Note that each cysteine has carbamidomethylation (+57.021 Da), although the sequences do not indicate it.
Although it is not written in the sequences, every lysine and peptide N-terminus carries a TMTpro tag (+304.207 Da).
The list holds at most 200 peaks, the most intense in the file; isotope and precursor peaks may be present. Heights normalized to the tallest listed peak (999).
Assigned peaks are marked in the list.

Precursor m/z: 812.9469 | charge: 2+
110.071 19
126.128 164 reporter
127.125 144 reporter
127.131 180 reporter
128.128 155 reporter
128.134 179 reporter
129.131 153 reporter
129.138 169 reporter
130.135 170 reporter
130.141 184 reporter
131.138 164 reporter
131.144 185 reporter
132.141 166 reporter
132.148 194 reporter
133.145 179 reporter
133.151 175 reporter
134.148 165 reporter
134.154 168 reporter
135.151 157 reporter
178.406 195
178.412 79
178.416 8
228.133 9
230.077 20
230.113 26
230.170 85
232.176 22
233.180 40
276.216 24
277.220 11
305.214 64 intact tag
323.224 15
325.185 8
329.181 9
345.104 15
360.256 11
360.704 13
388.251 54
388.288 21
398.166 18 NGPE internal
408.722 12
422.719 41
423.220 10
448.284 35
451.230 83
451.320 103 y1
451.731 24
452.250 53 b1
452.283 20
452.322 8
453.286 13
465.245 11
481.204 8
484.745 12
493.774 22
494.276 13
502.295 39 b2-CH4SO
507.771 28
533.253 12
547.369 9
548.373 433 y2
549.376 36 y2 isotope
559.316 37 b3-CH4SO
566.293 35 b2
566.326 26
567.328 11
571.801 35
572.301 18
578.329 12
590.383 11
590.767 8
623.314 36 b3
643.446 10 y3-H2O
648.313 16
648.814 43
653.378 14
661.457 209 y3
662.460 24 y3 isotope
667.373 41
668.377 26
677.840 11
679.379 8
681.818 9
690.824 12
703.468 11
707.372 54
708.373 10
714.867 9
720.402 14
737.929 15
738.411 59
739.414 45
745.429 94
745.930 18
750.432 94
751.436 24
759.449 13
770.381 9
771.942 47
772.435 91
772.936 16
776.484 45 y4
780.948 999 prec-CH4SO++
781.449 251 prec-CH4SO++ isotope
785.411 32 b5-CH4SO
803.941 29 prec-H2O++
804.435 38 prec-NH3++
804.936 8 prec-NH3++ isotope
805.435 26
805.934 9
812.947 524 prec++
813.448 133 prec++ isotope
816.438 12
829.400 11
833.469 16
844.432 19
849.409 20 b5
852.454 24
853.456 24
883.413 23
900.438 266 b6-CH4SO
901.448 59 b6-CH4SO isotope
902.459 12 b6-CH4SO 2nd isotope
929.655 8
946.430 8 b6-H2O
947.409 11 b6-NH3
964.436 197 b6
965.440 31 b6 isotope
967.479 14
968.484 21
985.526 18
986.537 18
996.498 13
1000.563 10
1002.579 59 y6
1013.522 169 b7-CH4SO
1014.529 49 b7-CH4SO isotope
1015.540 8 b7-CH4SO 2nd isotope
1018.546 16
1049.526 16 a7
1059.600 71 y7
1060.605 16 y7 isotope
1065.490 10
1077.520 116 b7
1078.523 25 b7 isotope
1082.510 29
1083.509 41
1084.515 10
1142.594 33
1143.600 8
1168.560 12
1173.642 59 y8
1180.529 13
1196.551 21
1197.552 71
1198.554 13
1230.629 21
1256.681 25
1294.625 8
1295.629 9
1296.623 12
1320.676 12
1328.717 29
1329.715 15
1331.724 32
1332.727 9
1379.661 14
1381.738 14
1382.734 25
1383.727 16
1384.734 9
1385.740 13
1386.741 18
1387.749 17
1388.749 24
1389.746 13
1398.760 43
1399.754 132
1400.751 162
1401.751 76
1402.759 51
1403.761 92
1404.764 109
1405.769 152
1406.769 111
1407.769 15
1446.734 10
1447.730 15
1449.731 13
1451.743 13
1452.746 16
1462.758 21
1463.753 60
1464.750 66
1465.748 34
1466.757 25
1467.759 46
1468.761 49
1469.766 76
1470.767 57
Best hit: M(+15.99)NGPEDLPK (confidence 0.99)
Mods: oxidation on M1
Formula: C58[13C]14H119N13[15N]4O22S
Backbone bonds with an ion: 7 of 8
Observed mass: 1623.879 Da

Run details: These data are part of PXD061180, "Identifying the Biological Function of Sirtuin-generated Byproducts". Taxonomy: Homo sapiens. Recorded for this sample: strain: HCT116; material: cell lysate; extract: soluble fraction after 48-58 °C heat gradient; multiplexed treatments: water control, O-acetyl-ADP-ribose, ADP-ribose, nicotinamide, NAD, AMP (1 mM each). enzyme=trypsin. MS2 spectra: HCD, acquired on Orbitrap Fusion Lumos.